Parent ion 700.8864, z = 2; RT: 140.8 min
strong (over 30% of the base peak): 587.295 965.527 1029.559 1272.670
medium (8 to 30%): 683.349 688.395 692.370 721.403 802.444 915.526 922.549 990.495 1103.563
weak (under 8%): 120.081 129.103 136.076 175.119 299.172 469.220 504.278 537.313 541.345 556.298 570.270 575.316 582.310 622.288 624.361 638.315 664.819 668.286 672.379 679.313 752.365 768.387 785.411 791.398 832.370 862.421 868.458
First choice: KGWNLNLAEISR
Estimated confidence: confident, 99%
Runners-up: nothing close
Molecular formula: C62H101N19O18
Calculated monoisotopic mass: 1399.7572 Da
Mass error: +0.7 ppm
Bond coverage: 8 of 11
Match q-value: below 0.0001
Protein match: 6-phosphogluconate dehydrogenase, decarboxylating (BN1205_069740, B9Q3G7)
Location: 370-381
Measured neutral mass: 1399.758 Da
Order not fixed by the main ion series: G2-W3, E9-S11
Fragment matches: 1272.670 y11 | 1029.559 y9 | 802.444 y7 | 915.526 y8 | 692.370 prec-NH3^2 | 688.395 y6 | 575.316 y5 | 175.119 y1 | 469.220 b4-NH3 | 504.278 y4 | 785.411 y7-NH3 | 299.172 internal NLA | 582.310 b5-NH3

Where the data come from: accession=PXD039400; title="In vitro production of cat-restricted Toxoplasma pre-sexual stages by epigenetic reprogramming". Organisms in this study: Homo sapiens and Toxoplasma gondii RH. Enzyme: trypsin. MS used: Q Exactive HF.